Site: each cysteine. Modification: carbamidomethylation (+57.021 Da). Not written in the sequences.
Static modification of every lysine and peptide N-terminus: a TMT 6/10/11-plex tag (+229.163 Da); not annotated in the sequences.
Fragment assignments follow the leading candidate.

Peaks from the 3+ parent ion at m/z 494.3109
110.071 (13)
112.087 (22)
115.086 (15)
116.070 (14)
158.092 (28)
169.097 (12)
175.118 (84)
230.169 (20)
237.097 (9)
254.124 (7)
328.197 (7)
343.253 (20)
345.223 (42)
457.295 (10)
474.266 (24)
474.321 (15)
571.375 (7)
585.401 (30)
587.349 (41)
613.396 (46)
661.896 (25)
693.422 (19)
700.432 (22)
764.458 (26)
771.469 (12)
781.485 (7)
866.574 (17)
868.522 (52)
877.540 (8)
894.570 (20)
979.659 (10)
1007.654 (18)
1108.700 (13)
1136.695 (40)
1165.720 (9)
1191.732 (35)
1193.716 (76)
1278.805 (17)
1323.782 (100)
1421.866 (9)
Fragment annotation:
- y1 +R, 175.118
- y3 +GL, 345.223
- y4 +E, 474.266
- y5 +I, 587.349
- y6 +I, 700.432
- y7 +A, 771.469
- y8 +P, 868.522
- b1 +I, 343.253
- b2 +N, 457.295
- b3 +R, 613.396
- b5 +PA, 781.485
- b6 +I, 894.570
- b7 +I, 1007.654
- b8 +E, 1136.695
- b9 +G, 1193.716
- y1-NH3, 158.092
- y3-NH3, 328.197
- b4-NH3, 693.422
- b5-NH3, 764.458
- b6-NH3, 877.540
- a3, 585.401
- a6, 866.574
- a7, 979.659
- a8, 1108.700
- a9, 1165.720
- internal-PA, 169.097
- immonium R-NH3, 112.087
- intact tag, 230.169
Sequence: INRPAIIEGLR
Assignment confidence: 99%
Next best: n/a
Elemental formula: C63[13C]4H118N19[15N]O17
Calculated monoisotopic mass: 1479.9088 Da
Precursor mass error: +1.4 ppm
Bond coverage: 10 of 10
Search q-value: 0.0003
Species: Nematostella vectensis
Measured neutral mass: 1479.911 Da
Residues the ladder does not order: none

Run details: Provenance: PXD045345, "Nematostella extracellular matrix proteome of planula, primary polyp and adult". The specimen is from Nematostella vectensis. The sample: material: decellularized mesoglea (extracellular matrix). Digested with trypsin. The measurements were made on Q Exactive.